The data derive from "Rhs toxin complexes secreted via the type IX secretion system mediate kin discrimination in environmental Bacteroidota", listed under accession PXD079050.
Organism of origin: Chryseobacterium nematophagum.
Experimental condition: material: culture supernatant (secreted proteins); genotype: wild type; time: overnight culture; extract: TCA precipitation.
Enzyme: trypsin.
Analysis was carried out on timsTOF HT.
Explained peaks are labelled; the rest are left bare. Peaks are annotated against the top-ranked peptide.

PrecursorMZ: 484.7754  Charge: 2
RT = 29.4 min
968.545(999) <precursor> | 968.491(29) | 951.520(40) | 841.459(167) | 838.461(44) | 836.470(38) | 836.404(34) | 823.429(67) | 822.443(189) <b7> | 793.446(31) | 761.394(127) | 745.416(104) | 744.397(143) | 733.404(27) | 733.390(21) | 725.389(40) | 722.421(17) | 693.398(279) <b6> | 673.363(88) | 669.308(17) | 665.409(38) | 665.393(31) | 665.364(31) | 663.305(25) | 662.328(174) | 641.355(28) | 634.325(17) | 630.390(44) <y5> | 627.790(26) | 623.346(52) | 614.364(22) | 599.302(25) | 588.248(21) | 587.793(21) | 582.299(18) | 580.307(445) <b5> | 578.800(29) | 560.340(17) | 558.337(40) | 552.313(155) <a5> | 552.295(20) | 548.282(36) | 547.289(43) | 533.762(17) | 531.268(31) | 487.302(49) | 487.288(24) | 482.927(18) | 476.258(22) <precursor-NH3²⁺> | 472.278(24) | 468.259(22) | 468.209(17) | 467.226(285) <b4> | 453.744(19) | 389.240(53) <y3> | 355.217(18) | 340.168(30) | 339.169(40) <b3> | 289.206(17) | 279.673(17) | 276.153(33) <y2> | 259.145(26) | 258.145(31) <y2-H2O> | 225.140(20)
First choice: [Gln->pyro-Glu]-QINQLIEK, high, 98%
Modifications: cyclisation to pyroglutamate on the N-terminus
Chemical formula: C43H73N11O14
Calculated monoisotopic mass: 967.5338 Da
Precursor error: +2.5 ppm
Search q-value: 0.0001
Taxon: Chryseobacterium nematophagum
Precursor neutral mass: 967.536 Da
Further peaks fit a co-eluting peptide: VRYENVFNAPADAPSKR (4+, m/z 484.25): 487.302 y4, 548.282 b4, 558.337 y5, 662.328 b5, 673.363 y6, 761.394 b6, 841.459 y8